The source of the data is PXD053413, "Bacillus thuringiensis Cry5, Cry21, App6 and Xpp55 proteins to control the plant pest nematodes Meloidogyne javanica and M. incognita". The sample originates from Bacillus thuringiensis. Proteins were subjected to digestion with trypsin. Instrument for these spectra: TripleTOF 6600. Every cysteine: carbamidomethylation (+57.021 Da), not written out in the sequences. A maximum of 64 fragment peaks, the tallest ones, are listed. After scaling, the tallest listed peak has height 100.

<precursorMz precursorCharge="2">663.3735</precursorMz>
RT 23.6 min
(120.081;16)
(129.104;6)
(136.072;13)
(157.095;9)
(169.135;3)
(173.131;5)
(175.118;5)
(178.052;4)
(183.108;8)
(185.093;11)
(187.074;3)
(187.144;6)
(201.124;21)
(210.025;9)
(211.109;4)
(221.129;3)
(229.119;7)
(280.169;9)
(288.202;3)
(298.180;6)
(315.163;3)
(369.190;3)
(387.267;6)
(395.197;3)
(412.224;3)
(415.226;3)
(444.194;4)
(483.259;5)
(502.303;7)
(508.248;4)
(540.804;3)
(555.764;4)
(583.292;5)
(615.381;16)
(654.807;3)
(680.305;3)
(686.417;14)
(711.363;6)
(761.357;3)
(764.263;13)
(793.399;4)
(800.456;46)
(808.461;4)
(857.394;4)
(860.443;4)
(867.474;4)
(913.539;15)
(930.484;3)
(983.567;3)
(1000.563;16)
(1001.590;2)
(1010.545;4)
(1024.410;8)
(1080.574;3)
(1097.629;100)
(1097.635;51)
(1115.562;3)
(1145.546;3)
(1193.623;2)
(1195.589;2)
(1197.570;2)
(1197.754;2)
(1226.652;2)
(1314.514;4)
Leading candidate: EVPSINALDVLR
Probability: 0.99
Not ruled out: none
Molecular formula: C58H100N16O19 | Monoisotopic mass: 1324.7351 Da | Intensity explained: 54% | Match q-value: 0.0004 | Order not fixed by the main ion series: E1-V2
Ions assigned:
(120.081;16) (unknown)
(129.104;6) (unknown)
(136.072;13) (unknown)
(157.095;9) (PS-CO internal)
(169.135;3) (unknown)
(173.131;5) (unknown)
(175.118;5) (y1)
(178.052;4) (unknown)
(183.108;8) (unknown)
(185.093;11) (PS internal)
(187.074;3) (unknown)
(187.144;6) (unknown)
(201.124;21) (a2)
(210.025;9) (unknown)
(211.109;4) (b2-H2O)
(221.129;3) (unknown)
(229.119;7) (b2)
(280.169;9) (unknown)
(288.202;3) (y2)
(298.180;6) (a3)
(315.163;3) (SIN internal)
(369.190;3) (unknown)
(387.267;6) (y3)
(395.197;3) (b4-H2O)
(412.224;3) (unknown)
(415.226;3) (unknown)
(444.194;4) (unknown)
(483.259;5) (unknown)
(502.303;7) (y4)
(508.248;4) (unknown)
(540.804;3) (y10-NH3 2+)
(555.764;4) (unknown)
(583.292;5) (unknown)
(615.381;16) (y5)
(654.807;3) (unknown)
(680.305;3) (unknown)
(686.417;14) (y6)
(711.363;6) (b7)
(761.357;3) (unknown)
(764.263;13) (unknown)
(793.399;4) (unknown)
(800.456;46) (y7)
(808.461;4) (unknown)
(857.394;4) (unknown)
(860.443;4) (unknown)
(867.474;4) (unknown)
(913.539;15) (y8)
(930.484;3) (unknown)
(983.567;3) (unknown)
(1000.563;16) (y9)
(1001.590;2) (unknown)
(1010.545;4) (unknown)
(1024.410;8) (unknown)
(1080.574;3) (unknown)
(1097.629;100) (y10)
(1097.635;51) (unknown)
(1115.562;3) (unknown)
(1145.546;3) (unknown)
(1193.623;2) (unknown)
(1195.589;2) (unknown)
(1197.570;2) (unknown)
(1197.754;2) (unknown)
(1226.652;2) (unknown)
(1314.514;4) (unknown)